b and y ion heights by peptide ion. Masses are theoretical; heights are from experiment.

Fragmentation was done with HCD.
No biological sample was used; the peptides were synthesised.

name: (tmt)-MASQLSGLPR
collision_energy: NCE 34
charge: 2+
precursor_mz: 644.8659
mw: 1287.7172
mz: [175.119,272.172,361.211,385.256,432.248,442.277,519.280,529.309,642.393,647.338,760.422,770.452,847.455,857.484,904.476,928.521,1017.560]
intensity: [38,61,91,7,45,16,21,25,21,73,32,14,23,41,100,84,73]
ion: ["y1","y2","b1","y3","b2","y4","b3","y5","y6","b4","b5","y7","b6","y8","b7","y9","b8"]

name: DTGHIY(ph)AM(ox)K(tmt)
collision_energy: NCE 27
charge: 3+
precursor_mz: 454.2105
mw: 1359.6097
mz: [217.082,262.159,297.678,376.276,384.142,411.162,419.193,419.660,475.735,493.178,523.311,524.246,544.264,572.775,594.348,623.299,767.276,837.378,838.313,950.462]
intensity: [13,20,14,100,13,13,4,11,6,4,22,14,6,72,16,6,21,7,36,5]
ion: ["b2","y2++","y3++","y1","b6++","b4","y4++","b7++","y5++","b8++","y2","b5","y6++","y7++","y3","y8++","b6","y4","b7","y5"]

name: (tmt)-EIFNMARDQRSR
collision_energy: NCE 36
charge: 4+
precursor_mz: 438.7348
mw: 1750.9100
mz: [175.119,209.630,262.151,273.659,359.213,465.242,472.297,546.297,603.811,619.365,640.817,697.359,733.408,864.449,935.486]
intensity: [11,1,6,100,17,1,16,8,48,5,2,2,6,2,1]
ion: ["y1","y3++","y2","y4++","b1","y11+++","b2","b7++","b8++","b3","y10++","y11++","b4","b5","b6"]

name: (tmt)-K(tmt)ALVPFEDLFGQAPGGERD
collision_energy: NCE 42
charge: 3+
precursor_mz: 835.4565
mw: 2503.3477
mz: [290.146,294.218,315.646,329.736,386.278,419.188,435.812,476.210,484.339,533.231,557.873,587.428,622.394,630.284,631.294,658.465,679.908,701.321,736.450,771.549,829.380,870.618,886.401,1033.470,1146.554,1261.581,1358.808,1390.623,1537.692,1634.745]
intensity: [9,14,2,57,100,1,51,2,3,6,5,23,3,28,9,28,28,11,2,32,2,21,19,11,9,3,3,1,1,2]
ion: ["y2","b1++","y6++","b2++","b3++","y3","b4++","y4","b5++","y5","b6++","b1","b7++","y6","y12++","b2","b8++","y7","b9++","b3","y8","b4","y9","y10","y11","y12","b8","y13","y14","y15"]

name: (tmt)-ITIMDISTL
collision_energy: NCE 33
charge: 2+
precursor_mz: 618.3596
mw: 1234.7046
mz: [132.102,233.150,320.182,343.254,444.302,557.386,688.427,803.453,916.538,1003.570]
intensity: [5,24,3,5,6,28,17,100,28,16]
ion: ["y1","y2","y3","b1","b2","b3","b4","b5","b6","b7"]

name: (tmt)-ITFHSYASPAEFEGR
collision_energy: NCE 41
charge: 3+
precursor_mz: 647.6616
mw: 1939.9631
mz: [175.119,232.140,343.254,361.183,364.718,403.196,408.234,444.302,489.766,508.251,525.284,568.801,591.370,637.294,708.331,728.429,805.384,815.461,892.416,963.453,1126.516,1213.548]
intensity: [15,28,19,4,47,4,52,56,4,18,4,1,100,10,13,7,28,3,14,13,6,4]
ion: ["y1","y2","b1","y3","b4++","y7++","b5++","b2","b6++","y4","b7++","b8++","b3","y5","y6","b4","y7","b5","y8","y9","y10","y11"]

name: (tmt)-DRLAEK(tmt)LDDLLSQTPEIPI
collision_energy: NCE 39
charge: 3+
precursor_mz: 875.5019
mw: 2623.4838
mz: [229.155,342.239,345.197,501.298,586.364,642.906,700.419,757.933,814.462,871.017,906.022,914.533,970.543,978.562,1006.062,1029.086,1142.133,1399.831,1514.858]
intensity: [100,3,5,3,5,3,37,70,27,21,13,15,4,21,3,9,9,3,3]
ion: ["y2","y3","b1","b2","b6++","b7++","b8++","b9++","b5","b11++","y14++","b12++","y15++","b13++","y16++","b14++","b16++","b8","b9"]

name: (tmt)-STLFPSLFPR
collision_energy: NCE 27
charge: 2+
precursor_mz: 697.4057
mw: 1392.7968
mz: [317.202,531.334,678.402,716.409,863.477,975.571,976.561,1077.609,1122.640]
intensity: [33,33,100,67,33,33,33,33,67]
ion: ["b1","b3","b4","y6","y7","b7","y8","y9","b8"]

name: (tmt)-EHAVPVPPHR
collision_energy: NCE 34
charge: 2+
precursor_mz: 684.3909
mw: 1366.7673
mz: [175.119,359.213,431.753,480.279,496.272,506.283,567.309,666.377,702.405,801.473,862.498,872.510,1009.569,1193.663]
intensity: [35,43,6,6,28,38,62,89,100,24,40,27,28,9]
ion: ["y1","b1","b6++","b7++","b2","y4","b3","b4","y6","y7","b6","y8","y9","b9"]

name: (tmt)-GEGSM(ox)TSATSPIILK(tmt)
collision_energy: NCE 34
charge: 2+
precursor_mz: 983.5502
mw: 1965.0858
mz: [287.192,376.276,416.234,473.256,489.360,560.288,602.444,707.323,715.528,808.371,812.581,895.403,899.613,966.440,1000.660,1067.488,1071.698,1154.520,1158.729,1259.777,1364.656,1550.866,1590.825]
intensity: [11,100,32,12,79,20,50,8,3,5,58,9,25,8,16,8,15,11,21,6,4,2,2]
ion: ["b1","y1","b2","b3","y2","b4","y3","b5","y4","b6","y5","b7","y6","b8","y7","b9","y8","b10","y9","y10","b12","y13","b14"]